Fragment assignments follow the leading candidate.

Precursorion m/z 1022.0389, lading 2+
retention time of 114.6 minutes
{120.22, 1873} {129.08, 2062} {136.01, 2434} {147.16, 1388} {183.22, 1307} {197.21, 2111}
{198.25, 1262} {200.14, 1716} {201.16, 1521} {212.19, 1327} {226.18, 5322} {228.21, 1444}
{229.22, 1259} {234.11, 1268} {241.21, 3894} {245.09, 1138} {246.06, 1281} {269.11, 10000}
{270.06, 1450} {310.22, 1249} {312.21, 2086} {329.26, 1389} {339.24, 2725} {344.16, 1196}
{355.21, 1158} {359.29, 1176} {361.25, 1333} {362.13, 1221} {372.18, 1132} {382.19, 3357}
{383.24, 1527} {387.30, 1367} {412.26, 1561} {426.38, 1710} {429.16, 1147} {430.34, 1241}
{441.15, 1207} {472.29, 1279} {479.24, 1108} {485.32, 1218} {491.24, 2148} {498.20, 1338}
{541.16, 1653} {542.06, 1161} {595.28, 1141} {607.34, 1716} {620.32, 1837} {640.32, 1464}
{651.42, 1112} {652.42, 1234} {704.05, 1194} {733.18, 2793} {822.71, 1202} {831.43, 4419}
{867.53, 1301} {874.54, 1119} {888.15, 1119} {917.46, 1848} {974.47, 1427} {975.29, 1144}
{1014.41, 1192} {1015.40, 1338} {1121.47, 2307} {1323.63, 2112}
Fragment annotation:
269.11,b2
831.43,y15^2
241.21,a2
382.19,b3
1121.47,y10
491.24,y4
1323.63,y12
129.08,y1-H2O
917.46,y8
620.32,y5
607.34,b5
974.47,y9
147.16,y1
234.11,y2
362.13,y3
344.16,y3-H2O
888.15,y16^2
479.24,b4
Leading candidate: [Delta:H(2)C(2)]-LELPQLSDFGALLEEQSK
Match confidence: very likely, 85%
Calculated monoisotopic mass: 2042.0572 Da | Precursor mass error: +3.0 ppm | Precursor neutral mass: 2042.063 Da | Residues the ladder does not order: L1-E2, S7-D8, A11-L13

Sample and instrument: Material from Salmonella phage SPN3US was analysed. The sample: material: cells; medium: M9CA medium with glucose. For digestion, trypsin was used. The spectra were recorded on Orbitrap Fusion Lumos. Fragment m/z values are accurate only to about 0.5.